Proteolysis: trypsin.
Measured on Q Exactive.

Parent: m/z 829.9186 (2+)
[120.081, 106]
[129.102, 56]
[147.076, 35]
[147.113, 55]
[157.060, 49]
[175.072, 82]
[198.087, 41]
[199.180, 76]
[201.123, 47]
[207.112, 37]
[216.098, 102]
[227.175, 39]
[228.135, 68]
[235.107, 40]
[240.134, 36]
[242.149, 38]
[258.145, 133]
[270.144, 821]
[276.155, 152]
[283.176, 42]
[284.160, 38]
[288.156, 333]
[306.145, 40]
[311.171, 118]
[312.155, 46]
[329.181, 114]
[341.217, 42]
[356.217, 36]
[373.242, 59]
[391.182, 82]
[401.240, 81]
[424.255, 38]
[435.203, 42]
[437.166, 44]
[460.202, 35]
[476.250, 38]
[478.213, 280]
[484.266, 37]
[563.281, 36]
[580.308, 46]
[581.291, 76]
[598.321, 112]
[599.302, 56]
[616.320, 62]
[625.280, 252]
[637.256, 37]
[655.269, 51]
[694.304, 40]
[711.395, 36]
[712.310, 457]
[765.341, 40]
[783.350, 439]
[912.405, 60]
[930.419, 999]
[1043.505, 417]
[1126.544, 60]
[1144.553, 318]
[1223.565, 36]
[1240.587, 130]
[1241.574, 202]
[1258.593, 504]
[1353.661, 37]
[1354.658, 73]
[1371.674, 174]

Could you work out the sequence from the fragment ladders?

The precursor m/z of 829.9186 at charge 2+ translates to a neutral mass of 1657.823 Da.

y series, C-terminal end first, starting from the mass of water plus a proton (19.018):
y1 147.113: +128.095 = K
y2 276.155: +129.042 = E
y3 391.182: +115.027 = D
y4 478.213: +87.031 = S
y5 625.280: +147.067 = F
y6 712.310: +87.030 = S
y7 783.350: +71.040 = A
y8 930.419: +147.069 = F
y9 1043.505: +113.086 = L/I
y10 1144.553: +101.048 = T
y11 1258.593: +114.040 = N
y12 1371.674: +113.081 = L/I
Gap between the last y ion and the whole peptide (MH+): 287.16 = maybe M + R; order not shown

b ladder from the N-terminus, baseline proton = 1.007:
b2 175.072: +174.065 = a gap consistent with S + S
b3 288.156: +113.084 = L/I
b4 401.240: +113.084 = L/I

That gives [174.065 Da]LLNTLFASFSDEK; these steps do not settle the rest. Mass does not tell L from I, so L stands for either.

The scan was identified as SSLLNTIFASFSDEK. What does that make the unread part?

174.065 Da is SS, whose residues add up to 174.064.
The whole peptide comes to 1657.820 Da, against 1657.823 measured.

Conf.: 99%
Identified fragments: 930.419 (y8) | 270.144 (b3-H2O) | 1258.593 (y11) | 712.310 (y6) | 783.350 (y7) | 1043.505 (y9) | 288.156 (b3) | 1144.553 (y10) | 478.213 (y4) | 625.280 (y5) | 1241.574 (y11-NH3) | 1371.674 (y12) | 276.155 (y2) | 258.145 (y2-H2O) | 1240.587 (y11-H2O) | 311.171 (int LNT-H2O) | 329.181 (int LNT) | 598.321 (b6-H2O) | 120.081 (imm(F)) | 216.098 (int NT) | 175.072 (b2) | 391.182 (y3) | 401.240 (b4) | 199.180 (int LL-CO) | 1354.658 (y12-NH3) | 228.135 (int LN) | 1126.544 (y10-H2O) | 912.405 (y8-H2O) | 373.242 (a4) | 599.302 (b6-NH3) | 129.102 (y1-H2O) | 147.113 (y1) | 157.060 (b2-H2O) | 201.123 (int SL) | 437.166 (int SFSD) | 341.217 (int LLN) | 198.087 (int NT-H2O) | 235.107 (int SF) | 694.304 (y6-H2O) | 306.145 (int FAS) | 765.341 (y7-H2O) | 227.175 (int LL) | 476.250 (int NTIF) | 1353.661 (y12-H2O) | 207.112 (int SF-CO) | 711.395 (b7-H2O) | 460.202 (y4-H2O) | 147.076 (a2)